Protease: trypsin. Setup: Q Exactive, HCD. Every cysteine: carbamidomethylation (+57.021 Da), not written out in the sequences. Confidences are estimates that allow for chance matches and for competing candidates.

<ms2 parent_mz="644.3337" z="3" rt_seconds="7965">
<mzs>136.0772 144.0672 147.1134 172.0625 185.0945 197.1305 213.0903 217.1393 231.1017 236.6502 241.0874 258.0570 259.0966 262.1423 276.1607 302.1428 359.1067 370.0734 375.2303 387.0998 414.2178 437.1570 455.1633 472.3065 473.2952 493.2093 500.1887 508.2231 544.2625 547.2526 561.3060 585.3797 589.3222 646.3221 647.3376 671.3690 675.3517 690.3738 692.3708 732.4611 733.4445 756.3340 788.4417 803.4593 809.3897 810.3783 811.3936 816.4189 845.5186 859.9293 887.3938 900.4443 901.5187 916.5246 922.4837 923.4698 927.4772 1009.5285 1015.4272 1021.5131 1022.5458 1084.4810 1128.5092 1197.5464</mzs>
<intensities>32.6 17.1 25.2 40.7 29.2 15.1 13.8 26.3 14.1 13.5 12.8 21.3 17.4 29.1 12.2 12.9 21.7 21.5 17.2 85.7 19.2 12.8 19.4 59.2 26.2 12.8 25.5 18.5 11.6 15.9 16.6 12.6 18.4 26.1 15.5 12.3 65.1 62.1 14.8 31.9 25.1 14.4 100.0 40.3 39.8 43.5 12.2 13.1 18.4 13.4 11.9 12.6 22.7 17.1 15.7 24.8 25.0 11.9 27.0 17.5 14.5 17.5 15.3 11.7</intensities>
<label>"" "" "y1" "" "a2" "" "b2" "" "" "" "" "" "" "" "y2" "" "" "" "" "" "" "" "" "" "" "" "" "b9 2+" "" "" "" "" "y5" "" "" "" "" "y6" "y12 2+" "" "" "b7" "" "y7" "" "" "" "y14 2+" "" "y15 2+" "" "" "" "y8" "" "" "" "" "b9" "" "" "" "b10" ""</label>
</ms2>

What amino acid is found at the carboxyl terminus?
K, lysine.

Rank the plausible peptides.
DPSFTHAMQLLTAEIEK (almost certain, 99%)

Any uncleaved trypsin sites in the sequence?
Missed cleavages: none.

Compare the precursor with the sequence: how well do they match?
A theoretical m/z of 644.3241 puts the error at +14.8 ppm.

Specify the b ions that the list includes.
b2, b7, b9 and b10.

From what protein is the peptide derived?
KH domain-containing, RNA-binding, signal transduction-associated protein 1 (KHDRBS1, Q07666), residues 115 to 131.